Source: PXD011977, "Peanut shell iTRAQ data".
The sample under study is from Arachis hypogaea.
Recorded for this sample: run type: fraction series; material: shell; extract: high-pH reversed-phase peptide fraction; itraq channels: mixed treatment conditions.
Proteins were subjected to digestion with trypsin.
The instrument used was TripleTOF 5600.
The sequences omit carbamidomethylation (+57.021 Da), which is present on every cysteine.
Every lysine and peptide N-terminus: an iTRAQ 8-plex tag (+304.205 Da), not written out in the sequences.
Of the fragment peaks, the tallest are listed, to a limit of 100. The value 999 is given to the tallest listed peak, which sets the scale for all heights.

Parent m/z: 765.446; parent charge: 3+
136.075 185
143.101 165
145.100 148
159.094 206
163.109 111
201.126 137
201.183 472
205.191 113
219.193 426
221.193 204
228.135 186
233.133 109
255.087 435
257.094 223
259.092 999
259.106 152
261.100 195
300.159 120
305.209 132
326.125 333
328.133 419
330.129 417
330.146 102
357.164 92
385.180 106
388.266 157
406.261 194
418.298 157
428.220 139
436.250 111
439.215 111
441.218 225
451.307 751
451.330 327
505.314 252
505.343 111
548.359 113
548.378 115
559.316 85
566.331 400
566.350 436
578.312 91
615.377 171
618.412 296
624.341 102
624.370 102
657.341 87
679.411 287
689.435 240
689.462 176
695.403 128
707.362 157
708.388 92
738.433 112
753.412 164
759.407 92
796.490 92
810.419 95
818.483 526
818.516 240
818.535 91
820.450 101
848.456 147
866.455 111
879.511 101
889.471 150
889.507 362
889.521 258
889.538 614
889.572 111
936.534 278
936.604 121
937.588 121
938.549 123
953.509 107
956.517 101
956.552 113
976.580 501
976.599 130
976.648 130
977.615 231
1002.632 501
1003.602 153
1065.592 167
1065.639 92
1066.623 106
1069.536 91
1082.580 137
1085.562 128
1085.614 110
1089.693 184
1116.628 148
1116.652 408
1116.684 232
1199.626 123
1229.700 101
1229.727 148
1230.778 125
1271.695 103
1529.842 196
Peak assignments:
ion	m/z
y2 +DK	566.350
y7	1065.592
b1 +T	406.261
b3 +VL	618.412
b4 +A	689.462
b5 +E	818.483
b6 +A	889.521
b7 +I	1002.632
b8 +N	1116.652
b9 +I	1229.727
y15-NH3++	936.534
Peptide matches:
  TVLAEAINIEGLSLDK	99%
Formula: C88[13C]14H176N24[15N]2O32
Theoretical neutral mass: 2293.3354 Da
Explained intensity: 17%
Neutral mass: 2293.316 Da
Order not fixed by the main ion series: V2-L3, E10-L14, D15-K16